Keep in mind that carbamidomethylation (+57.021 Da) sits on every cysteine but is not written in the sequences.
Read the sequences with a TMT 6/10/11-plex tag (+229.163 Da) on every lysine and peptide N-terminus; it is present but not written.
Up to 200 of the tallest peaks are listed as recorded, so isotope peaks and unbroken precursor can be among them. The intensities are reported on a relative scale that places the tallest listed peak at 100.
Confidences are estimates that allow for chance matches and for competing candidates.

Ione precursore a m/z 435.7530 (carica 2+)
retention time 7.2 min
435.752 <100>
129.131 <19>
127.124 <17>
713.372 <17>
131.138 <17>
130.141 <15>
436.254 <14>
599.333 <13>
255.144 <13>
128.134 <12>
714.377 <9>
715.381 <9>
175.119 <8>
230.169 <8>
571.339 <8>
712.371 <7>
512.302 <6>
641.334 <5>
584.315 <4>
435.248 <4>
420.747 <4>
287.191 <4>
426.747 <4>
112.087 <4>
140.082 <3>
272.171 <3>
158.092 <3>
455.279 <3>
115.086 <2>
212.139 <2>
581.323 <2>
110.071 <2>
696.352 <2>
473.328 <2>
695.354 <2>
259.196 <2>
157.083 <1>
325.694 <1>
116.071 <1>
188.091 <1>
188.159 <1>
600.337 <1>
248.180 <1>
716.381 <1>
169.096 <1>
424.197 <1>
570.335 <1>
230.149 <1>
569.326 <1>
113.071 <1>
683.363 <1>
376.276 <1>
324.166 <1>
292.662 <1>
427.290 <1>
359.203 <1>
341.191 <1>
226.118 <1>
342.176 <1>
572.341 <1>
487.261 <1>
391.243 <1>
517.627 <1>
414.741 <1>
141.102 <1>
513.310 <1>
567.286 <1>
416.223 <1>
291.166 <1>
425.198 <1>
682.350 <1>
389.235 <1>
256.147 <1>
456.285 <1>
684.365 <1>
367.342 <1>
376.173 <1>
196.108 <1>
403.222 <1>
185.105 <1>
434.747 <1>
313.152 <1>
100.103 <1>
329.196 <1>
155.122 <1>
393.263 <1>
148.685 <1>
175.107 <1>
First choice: GPAGSPR, probability 99%
Formula: C34[13C]4H64N11[15N]O11
Calculated monoisotopic mass: 869.4922 Da
Share of listed intensity explained: 75%
Bond coverage: 6 of 6
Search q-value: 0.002
Order not shown by the fragments: none
Peak assignments: 175.119 y1 | 272.171 y2 | 359.203 y3 | 416.223 y4 | 487.261 y5 | 584.315 y6 | 292.662 y6++ | 287.191 b1 | 455.279 b3 | 512.302 b4 | 599.333 b5 | 158.092 y1-NH3 | 255.144 y2-NH3 | 341.191 y3-H2O | 342.176 y3-NH3 | 567.286 y6-NH3 | 581.323 b5-H2O | 259.196 a1 | 427.290 a3 | 571.339 a5 | 426.747 prec-H2O++ | 435.752 prec++ | 141.102 int PA-CO | 169.096 int PA | 226.118 int PAG | 313.152 int PAGS | 112.087 immonium R-NH3 | 230.169 whole tag | 127.124 reporter | 128.134 reporter | 129.131 reporter | 130.141 reporter | 131.138 reporter | 256.147 y2-NH3 iso1 | 436.254 prec++ iso1 | 456.285 b3 iso1 | 513.310 b4 iso1 | 572.341 a5 iso1 | 600.337 b5 iso1

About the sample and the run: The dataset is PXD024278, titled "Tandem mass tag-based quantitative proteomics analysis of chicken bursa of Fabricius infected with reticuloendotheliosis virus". The specimen is from Gallus gallus. Sample details: strain: specific-pathogen-free chicken; material: bursa of Fabricius; fraction: 5. Enzyme: trypsin. The mass spectrometer used was Q Exactive Plus, with HCD as the fragmentation method.